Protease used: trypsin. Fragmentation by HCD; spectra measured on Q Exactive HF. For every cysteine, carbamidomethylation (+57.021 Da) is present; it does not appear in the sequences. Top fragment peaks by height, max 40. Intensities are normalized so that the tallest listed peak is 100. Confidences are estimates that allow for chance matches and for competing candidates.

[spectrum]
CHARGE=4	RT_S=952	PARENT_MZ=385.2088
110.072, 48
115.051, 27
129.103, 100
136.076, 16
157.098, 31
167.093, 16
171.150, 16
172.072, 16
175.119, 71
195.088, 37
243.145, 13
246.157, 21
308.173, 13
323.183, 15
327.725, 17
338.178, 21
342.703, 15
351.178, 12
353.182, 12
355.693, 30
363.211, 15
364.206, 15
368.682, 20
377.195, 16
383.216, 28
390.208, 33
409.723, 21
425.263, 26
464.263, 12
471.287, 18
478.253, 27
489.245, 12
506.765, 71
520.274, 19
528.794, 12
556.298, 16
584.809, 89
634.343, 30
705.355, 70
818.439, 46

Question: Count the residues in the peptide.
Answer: 15 residues.

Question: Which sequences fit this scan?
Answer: (+43.01)-AGVVGVGHLGQHHAR
Est. probability: 0.85
Could also be: anything else, probability 0.15

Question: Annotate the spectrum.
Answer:
mz,ion
175.12,y1
246.16,y2
383.22,y3
520.27,y4
705.36,y6
353.18,y6^2
818.44,y7
409.72,y7^2
478.25,y8^2
506.77,y9^2
338.18,y9^3
556.30,y10^2
584.81,y11^2
390.21,y11^3
634.34,y12^2
115.05,b1
172.07,b2
243.15,a3
129.10,internal GV-CO
157.10,internal GV
167.09,internal GH-CO
195.09,internal GH
308.17,internal GHL
351.18,internal GVGH
110.07,immonium H

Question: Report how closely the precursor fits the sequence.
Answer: The calculated m/z is 385.2078, so the error is +2.5 ppm.

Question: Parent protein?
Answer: Putative Oxidoreductase, Gfo/Idh/MocA family (NITINOP_3131, A0A0S4KUN8), residues 6 to 20.